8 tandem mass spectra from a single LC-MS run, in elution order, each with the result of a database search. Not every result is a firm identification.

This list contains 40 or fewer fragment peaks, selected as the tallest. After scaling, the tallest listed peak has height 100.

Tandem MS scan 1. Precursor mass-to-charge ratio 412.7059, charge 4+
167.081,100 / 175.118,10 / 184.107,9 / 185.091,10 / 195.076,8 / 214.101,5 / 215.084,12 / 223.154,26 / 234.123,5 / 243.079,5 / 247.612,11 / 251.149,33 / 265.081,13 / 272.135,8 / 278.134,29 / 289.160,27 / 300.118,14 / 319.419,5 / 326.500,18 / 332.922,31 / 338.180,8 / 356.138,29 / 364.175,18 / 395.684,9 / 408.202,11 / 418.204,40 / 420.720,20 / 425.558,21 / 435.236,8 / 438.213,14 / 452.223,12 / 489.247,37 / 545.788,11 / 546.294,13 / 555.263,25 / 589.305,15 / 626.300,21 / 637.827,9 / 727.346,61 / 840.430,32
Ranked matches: {"QMNPSLHITAHENR": 0.99}
Bonds covered: 11 of 13
Order not fixed by the main ion series: Q1-N3
Marked peaks:
internal PS-H2O 167.081
y1 175.118
internal PS 185.091
internal LH-CO 223.154
b2-NH3 243.079
internal LH 251.149
y2-NH3 272.135
y4^2+ 278.134
y2 289.160
y11^4+ 319.419
y8^3+ 326.500
internal SLH 338.180
b3-H2O 356.138
y6^2+ 364.175
b7-H2O^2+ 395.684
prec-H2O^4+ 408.202
y3 418.204
y7^2+ 420.720
y11^3+ 425.558
internal PSLH 435.236
b8-H2O^2+ 452.223
y8^2+ 489.247
y9^2+ 545.788
y9^2+ M+1 546.294
y4 555.263
y10^2+ 589.305
y5 626.300
y11^2+ 637.827
y6 727.346
y7 840.430

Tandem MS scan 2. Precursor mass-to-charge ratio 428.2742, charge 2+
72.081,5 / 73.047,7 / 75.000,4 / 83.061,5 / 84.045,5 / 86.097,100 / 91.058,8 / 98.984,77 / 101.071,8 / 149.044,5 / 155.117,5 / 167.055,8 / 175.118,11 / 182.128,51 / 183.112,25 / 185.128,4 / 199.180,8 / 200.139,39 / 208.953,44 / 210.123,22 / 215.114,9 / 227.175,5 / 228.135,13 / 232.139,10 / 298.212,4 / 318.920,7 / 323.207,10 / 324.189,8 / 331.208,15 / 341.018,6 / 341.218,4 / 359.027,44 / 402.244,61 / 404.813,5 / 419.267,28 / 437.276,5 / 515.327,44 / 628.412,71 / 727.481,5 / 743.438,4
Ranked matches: {"QVLLAVGR": 0.99}
Bonds covered: 7 of 7
Order not fixed by the main ion series: none
Marked peaks:
V immonium 72.081
Q-NH3 immonium 84.045
L/I immonium 86.097
a1 101.071
y1 175.118
internal LA 185.128
internal LL-CO 199.180
a2 200.139
b2-H2O 210.123
y2-NH3 215.114
internal LL 227.175
b2 228.135
y2 232.139
internal LLA 298.212
b3-H2O 323.207
b3-NH3 324.189
y3 331.208
b3 341.218
y4 402.244
prec-H2O^2+ 419.267
b4-NH3 437.276
y5 515.327
y6 628.412
y7 727.481

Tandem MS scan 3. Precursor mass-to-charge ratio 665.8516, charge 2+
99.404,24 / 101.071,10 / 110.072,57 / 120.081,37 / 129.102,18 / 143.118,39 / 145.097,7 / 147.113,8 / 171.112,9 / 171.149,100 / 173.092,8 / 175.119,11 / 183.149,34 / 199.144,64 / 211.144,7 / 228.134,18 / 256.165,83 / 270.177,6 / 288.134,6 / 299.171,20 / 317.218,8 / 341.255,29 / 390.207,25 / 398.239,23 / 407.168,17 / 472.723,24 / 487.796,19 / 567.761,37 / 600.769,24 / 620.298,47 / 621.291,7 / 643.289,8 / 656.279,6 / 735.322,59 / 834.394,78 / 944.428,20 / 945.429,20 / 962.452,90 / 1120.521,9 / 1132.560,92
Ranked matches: {"VVGIQVDTEGTGR": 0.99}
Bonds covered: 8 of 12
Order not fixed by the main ion series: T8-E9, G10-G12
Marked peaks:
Q immonium 101.071
internal GI-CO 143.118
internal GI 171.112
a2 171.149
y1 175.119
b2 199.144
internal QV 228.134
b3 256.165
internal GIQ 299.171
y4 390.207
internal VGIQ 398.239
y9-H2O^2+ 472.723
y6 620.298
y7 735.322
y8 834.394
y9-NH3 945.429
y9 962.452
y11 1132.560

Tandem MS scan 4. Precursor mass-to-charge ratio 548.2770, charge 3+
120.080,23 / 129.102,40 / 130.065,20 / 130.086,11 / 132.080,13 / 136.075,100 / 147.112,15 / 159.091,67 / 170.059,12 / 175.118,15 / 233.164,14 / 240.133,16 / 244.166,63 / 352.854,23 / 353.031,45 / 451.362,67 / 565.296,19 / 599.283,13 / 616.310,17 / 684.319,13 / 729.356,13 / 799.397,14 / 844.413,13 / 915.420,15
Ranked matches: {"KEPFNLDAYYSAPK": 0.90}
Bonds covered: 5 of 13
Order not fixed by the main ion series: K1-N5, L6-D7, A8-Y9, Y10-A12
Marked peaks:
F immonium 120.080
y1-H2O 129.102
y1-NH3 130.086
Y immonium 136.075
y1 147.112
b2-H2O 240.133
y2 244.166
y5 565.296
b5-NH3 599.283
b5 616.310
y7 799.397
b7 844.413

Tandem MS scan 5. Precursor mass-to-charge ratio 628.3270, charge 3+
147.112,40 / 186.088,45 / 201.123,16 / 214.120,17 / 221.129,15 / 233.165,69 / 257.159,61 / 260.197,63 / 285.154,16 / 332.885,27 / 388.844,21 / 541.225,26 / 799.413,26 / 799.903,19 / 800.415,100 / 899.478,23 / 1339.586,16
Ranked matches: {"AGGVASGFTHVVPNDVDIK": 0.90}
Bonds covered: 6 of 18
Order not fixed by the main ion series: A1-G3, A5-V11, P13-D17
Marked peaks:
y1 147.112
b3 186.088
internal GGV 214.120
a4 257.159
y2 260.197
b4 285.154
internal PNDVD 541.225
y15^2+ 799.903
y7 800.415
y8 899.478

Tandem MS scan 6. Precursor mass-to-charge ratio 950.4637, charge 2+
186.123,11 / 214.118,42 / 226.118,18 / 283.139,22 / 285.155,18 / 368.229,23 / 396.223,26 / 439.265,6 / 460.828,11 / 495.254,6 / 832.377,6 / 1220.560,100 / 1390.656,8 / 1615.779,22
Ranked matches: {"NVAPQGIPYQSSYYGQK": 0.90}
Bonds covered: 6 of 16
Order not fixed by the main ion series: N1-V2, P4-Q5, G6-I7, P8-Q10, S11-Y13, Y14-K17
Marked peaks:
a2 186.123
b2 214.118
internal PQ 226.118
internal PQG 283.139
b3 285.155
internal VAPQ 396.223
y4 495.254
y7 832.377
y10 1220.560
y12 1390.656
y14 1615.779

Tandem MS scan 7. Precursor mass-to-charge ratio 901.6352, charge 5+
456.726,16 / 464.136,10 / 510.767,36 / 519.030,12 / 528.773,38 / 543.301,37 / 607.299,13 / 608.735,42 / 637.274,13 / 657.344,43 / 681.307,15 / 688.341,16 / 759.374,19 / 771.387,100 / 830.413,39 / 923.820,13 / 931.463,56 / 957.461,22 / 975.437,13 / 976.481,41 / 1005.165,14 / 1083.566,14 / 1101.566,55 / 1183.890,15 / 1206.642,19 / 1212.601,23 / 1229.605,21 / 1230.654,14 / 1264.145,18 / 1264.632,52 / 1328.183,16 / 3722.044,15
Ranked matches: {"RAAPFNNWM(ox)EGAMEDLQDTFIVHTIEEIQGLTAAHEQFK": 0.75, "RAAPFNNWMEGAM(ox)EDLQDTFIVHTIEEIQGLTAAHEQFK": 0.10}
Marked peaks, taking the likeliest candidate:
b5 543.301
b11-NH3^2+ 637.274
b6 657.344
b12^2+ 681.307
y5 688.341
y6 759.374
b7 771.387
y7 830.413
y8 931.463
b8 957.461
y17^2+ 976.481
y10-H2O 1083.566
y10 1101.566
y21^2+ 1206.642
y11-NH3 1212.601
y11 1229.605
y22^2+ 1264.145
y23^2+ 1328.183

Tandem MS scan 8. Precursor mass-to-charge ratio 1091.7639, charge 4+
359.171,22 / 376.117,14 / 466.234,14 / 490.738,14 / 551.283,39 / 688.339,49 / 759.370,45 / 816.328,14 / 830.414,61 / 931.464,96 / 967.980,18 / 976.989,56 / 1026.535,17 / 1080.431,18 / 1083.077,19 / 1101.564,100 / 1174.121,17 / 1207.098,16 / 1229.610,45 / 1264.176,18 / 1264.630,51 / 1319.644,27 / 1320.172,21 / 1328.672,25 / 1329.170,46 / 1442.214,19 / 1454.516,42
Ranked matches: {"AAPFNNWM(ox)EGAM(ox)EDLQDTFIVHTIEEIQGLTAAHEQFK": 0.60}
Marked peaks:
internal PFN 359.171
y8^2+ 466.234
y4 551.283
y5 688.339
y6 759.370
y7 830.414
y8 931.464
y17-NH3^2+ 967.980
y9-H2O 1026.535
y10 1101.564
y11 1229.610
y23-NH3^2+ 1319.644
y25^2+ 1442.214

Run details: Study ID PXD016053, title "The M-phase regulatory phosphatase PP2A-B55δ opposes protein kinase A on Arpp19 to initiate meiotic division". The sample under study is from Xenopus laevis. Proteins were cut into peptides with trypsin. MS used: Q Exactive Plus.